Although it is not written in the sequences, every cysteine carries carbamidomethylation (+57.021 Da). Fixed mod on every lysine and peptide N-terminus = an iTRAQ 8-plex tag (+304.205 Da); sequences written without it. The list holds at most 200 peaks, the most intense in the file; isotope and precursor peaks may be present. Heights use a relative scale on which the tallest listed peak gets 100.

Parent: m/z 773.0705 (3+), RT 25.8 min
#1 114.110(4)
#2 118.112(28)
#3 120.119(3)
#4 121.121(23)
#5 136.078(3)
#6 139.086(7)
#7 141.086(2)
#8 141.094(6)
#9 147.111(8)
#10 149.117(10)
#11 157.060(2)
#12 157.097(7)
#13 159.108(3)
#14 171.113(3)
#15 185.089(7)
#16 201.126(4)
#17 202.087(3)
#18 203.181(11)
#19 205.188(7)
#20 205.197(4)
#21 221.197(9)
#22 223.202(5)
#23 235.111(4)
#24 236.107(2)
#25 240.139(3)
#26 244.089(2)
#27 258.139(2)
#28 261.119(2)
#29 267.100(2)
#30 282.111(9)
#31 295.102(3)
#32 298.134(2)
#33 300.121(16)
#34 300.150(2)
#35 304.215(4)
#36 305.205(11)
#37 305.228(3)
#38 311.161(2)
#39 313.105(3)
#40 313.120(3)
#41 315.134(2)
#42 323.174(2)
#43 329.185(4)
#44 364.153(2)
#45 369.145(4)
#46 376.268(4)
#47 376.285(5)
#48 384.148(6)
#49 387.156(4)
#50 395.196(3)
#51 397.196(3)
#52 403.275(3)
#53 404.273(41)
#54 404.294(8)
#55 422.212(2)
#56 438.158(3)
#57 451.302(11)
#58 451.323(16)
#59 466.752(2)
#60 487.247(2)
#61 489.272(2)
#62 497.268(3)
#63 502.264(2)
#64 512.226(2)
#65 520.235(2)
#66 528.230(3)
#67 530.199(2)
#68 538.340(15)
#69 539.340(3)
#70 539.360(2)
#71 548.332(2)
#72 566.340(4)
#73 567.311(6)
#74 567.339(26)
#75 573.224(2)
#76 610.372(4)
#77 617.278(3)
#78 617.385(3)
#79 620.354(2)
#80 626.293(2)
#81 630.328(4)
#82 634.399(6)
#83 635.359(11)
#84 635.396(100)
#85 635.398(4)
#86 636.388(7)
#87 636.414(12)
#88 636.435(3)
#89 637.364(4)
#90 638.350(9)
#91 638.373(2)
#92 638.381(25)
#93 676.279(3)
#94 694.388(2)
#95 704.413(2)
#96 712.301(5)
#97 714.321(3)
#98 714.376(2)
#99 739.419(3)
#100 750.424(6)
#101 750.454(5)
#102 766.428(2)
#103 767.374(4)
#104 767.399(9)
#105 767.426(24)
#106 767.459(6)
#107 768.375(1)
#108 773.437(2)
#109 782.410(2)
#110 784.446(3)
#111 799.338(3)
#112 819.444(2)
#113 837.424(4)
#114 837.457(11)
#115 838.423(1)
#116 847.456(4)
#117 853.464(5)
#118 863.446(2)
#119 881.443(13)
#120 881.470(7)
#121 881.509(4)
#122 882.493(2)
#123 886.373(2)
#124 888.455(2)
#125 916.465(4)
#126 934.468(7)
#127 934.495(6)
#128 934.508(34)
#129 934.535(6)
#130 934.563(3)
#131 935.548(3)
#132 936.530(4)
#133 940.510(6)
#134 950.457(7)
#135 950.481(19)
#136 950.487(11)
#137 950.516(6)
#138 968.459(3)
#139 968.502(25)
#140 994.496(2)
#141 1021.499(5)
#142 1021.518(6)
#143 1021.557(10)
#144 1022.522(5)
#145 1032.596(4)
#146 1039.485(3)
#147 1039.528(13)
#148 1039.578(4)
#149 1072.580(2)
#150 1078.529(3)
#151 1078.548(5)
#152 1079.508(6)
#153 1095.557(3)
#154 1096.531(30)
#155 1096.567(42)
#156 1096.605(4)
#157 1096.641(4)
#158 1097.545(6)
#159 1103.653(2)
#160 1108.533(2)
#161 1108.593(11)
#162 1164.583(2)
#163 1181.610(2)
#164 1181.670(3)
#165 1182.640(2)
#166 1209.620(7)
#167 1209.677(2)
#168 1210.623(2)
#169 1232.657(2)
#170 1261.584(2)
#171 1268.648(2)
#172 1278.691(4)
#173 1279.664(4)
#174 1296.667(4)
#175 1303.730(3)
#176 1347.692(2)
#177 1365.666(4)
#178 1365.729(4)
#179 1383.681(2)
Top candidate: VYAENSAGLSSPSDPSK
Match probability: 0.99
Lower-ranked matches: -
PTMs: only the fixed ones; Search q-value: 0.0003; Measured neutral mass: 2316.190 Da; Order not shown by the fragments: none
Peak identities: tag reporter (114.110), tag reporter (118.112), tag reporter (120.119), tag reporter (121.121), immonium Y (136.078), int(GL) (171.113), a1 (376.285), b1 (404.273), y1 (451.323), y7-H2O++ (502.264), y2 (538.340), y2 iso1 (539.340), b2 (567.339), a3 (610.372), y3-H2O (617.385), y3 (635.396), b3 (638.381), y4 (750.424), y13-NH3++ (767.374), p-NH3+++ (767.399), b4 (767.426), y5-H2O (819.444), y5 (837.457), a5 (853.464), b5-H2O (863.446), b5 (881.470), y6 (934.508), b6-H2O (950.487), b6 (968.502), b7-H2O (1021.518), y7 (1021.557), b7-H2O iso1 (1022.522), b7 (1039.528), b8-H2O (1078.548), b8-NH3 (1079.508), b8 (1096.567), y8 (1108.593), b9 (1209.620), b9 iso1 (1210.623), y10 (1278.691), b10-NH3 (1279.664), b10 (1296.667), b11-H2O (1365.666), b11 (1383.681)

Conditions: Organism of origin: Felis catus. Conditions of this sample: time: 7 days post-infection. Digestion: trypsin. The data come from TripleTOF 5600.